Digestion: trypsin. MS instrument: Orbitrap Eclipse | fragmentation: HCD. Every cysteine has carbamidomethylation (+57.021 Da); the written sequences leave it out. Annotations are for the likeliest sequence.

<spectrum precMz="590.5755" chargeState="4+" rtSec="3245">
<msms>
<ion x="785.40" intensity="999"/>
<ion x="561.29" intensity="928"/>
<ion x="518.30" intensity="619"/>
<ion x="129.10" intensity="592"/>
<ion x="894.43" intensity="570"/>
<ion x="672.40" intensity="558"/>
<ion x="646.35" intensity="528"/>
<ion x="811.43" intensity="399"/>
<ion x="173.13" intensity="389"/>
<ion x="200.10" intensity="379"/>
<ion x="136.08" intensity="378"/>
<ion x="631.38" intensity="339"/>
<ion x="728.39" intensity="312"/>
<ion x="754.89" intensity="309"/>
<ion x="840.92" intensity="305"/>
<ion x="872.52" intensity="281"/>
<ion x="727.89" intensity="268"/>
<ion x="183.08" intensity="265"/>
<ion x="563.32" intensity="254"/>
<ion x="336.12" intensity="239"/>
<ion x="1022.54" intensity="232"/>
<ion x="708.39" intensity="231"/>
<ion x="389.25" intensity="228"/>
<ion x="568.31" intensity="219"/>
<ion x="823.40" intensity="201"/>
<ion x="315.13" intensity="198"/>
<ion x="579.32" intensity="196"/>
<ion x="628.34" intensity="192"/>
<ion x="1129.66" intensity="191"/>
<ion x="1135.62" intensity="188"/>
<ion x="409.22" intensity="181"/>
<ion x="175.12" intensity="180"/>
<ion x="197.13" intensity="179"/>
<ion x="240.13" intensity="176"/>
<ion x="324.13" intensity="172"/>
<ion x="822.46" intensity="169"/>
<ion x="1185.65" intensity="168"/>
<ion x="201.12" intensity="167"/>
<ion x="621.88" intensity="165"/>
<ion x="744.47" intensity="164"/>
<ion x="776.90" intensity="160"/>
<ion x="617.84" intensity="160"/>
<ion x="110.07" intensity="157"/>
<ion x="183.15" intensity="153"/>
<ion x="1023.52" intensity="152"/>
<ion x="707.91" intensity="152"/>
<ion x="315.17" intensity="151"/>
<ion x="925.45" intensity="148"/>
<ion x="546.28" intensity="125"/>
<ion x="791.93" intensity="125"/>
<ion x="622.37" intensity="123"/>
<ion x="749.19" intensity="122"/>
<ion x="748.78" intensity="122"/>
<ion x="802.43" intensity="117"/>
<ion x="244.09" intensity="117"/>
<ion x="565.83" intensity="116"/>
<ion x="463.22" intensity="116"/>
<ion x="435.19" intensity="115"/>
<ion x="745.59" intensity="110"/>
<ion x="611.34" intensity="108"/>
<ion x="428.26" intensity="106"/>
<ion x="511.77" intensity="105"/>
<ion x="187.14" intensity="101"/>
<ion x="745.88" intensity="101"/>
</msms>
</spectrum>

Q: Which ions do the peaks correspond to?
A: y1 = 175.12 | y3 = 389.25 | y4 = 518.30 | y5 = 631.38 | y6 = 744.47 | y7 = 872.52 | y9 = 1129.66 | y10^2+ = 621.88 | y11^2+ = 672.40 | y12^2+ = 707.91 | y7-NH3^2+ = 428.26 | b2-H2O = 240.13 | b6-H2O = 628.34

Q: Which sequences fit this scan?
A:
  EKTSLSANNATLEKQLIELTR | 0.99

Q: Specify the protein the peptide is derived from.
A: Hyaluronan mediated motility receptor (HMMR, O75330), residues 125 to 145.

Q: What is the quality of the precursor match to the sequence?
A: The calculated m/z is 590.5761, so the error is -1.1 ppm.

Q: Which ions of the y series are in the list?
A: y1, y3, y4, y5, y6, y7, y9, y10, y11 and y12.

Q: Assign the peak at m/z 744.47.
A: m/z 744.47 corresponds to y6, i.e. the last 6 residues (LIELTR), charge 1+.